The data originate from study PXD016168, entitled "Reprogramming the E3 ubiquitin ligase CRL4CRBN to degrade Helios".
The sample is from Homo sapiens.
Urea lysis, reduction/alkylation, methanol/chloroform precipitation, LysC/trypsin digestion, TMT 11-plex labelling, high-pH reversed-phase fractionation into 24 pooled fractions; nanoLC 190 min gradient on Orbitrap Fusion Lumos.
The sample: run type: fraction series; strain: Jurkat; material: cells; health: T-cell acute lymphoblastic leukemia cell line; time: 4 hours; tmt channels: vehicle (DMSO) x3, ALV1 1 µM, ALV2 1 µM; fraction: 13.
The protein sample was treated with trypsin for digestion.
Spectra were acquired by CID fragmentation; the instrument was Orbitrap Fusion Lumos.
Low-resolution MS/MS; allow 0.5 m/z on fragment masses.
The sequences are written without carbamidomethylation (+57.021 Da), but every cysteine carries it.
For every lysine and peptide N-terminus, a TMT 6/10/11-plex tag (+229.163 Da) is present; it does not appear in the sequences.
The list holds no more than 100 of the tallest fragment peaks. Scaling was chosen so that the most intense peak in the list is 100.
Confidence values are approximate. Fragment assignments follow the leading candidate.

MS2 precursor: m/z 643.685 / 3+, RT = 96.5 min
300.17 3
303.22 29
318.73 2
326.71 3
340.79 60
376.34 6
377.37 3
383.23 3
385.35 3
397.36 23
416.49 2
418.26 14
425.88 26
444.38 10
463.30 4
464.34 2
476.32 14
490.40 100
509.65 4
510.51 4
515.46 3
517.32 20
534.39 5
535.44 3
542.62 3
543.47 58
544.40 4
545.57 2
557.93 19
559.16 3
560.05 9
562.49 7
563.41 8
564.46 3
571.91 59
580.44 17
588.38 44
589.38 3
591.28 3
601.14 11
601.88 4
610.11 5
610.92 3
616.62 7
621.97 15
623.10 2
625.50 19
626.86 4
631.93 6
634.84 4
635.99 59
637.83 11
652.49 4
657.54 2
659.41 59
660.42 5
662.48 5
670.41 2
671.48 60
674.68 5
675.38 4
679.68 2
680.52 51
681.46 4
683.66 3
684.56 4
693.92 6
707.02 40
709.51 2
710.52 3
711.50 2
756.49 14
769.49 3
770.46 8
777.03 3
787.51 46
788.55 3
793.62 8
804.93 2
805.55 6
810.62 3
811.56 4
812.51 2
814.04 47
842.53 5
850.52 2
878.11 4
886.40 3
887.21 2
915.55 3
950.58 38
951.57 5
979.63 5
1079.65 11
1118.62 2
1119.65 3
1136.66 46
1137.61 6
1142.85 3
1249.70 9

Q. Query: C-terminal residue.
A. It is arginine (R).

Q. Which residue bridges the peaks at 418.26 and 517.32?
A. It works out to 99.06, which fits valine (V) (residue mass 99.07).

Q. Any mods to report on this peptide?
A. The answer is no.

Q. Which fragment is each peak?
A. {"303.22": "y3", "418.26": "y4", "517.32": "y5", "588.38": "y6", "659.41": "y7", "787.51": "y8", "950.58": "y9", "1079.65": "y10", "1136.66": "y11", "1249.70": "y12", "625.50": "y12 2+", "693.92": "y13 2+", "444.38": "b2", "543.47": "b3", "680.52": "b4", "340.79": "b4 2+", "793.62": "b5", "397.36": "b5 2+", "850.52": "b6", "425.88": "b6 2+", "979.63": "b7", "490.40": "b7 2+", "1142.85": "b8", "571.91": "b8 2+", "635.99": "b9 2+", "671.48": "b10 2+", "707.02": "b11 2+", "756.49": "b12 2+", "814.04": "b13 2+", "842.53": "b14 2+", "878.11": "b15 2+", "770.46": "y8-NH3", "560.05": "y11-H2O 2+", "515.46": "a3", "637.83": "parent-H2O 3+", "544.40": "b3 M+1", "589.38": "y6 M+1", "660.42": "y7 M+1", "681.46": "b4 M+1", "788.55": "y8 M+1", "951.57": "y9 M+1", "1137.61": "y11 M+1"}

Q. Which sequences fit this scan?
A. {"TLVHLGEYQAAVDGAR": "confident, 99%"}

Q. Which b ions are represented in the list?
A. b2, b3, b4, b5, b6, b7, b8, b9, b10, b11, b12, b13, b14 and b15.

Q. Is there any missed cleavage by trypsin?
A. Count: 0.

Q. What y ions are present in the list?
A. y3, y4, y5, y6, y7, y8, y9, y10, y11, y12 and y13.